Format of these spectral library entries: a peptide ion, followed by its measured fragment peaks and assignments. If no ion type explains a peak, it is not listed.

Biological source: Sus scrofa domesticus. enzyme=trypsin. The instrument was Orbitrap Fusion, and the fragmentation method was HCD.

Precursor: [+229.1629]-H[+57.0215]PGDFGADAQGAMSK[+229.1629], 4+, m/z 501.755
101.0709=11 [immonium Q]
104.0528=18 [immonium M]
110.0712=23 [immonium H]
120.0807=10 [immonium F]
186.0870=6 [internal QG]
212.6285=44 [b1++]
230.1698=57 [tag ion]
289.6655=7 [b3++]
347.1791=51 [b4++]
376.2752=70 [y1]
396.2553=11 [a1]
420.7132=14 [b5++]
424.2499=36 [b1]
449.2238=63 [b6++]
463.3071=83 [y2]
484.7424=24 [b7++]
542.2556=100 [b8++]
577.7761=10 [b9++]
594.3471=38 [y3]
693.3505=19 [b4]
722.4055=12 [y5]
1083.5012=6 [b8]
Est. probability: 90%

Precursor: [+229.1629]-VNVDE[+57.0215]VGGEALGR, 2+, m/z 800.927
158.0922=8 [y1-NH3]
175.1186=23 [y1]
230.1698=100 [tag ion]
301.2433=26 [a1]
329.2381=26 [b1]
416.2606=13 [y4]
443.2806=14 [b2]
542.3494=7 [b3]
657.3750=29 [b4]
659.3442=7 [y7]
792.4130=8 [parent-NH3++]
792.9160=13 [parent-NH3++ M+1]
843.4363=18 [b5]
942.5021=11 [b6]
944.4760=25 [y9]
1059.5031=7 [y10]
1158.5752=7 [y11]
1272.6112=15 [y12]
Est. probability: 90%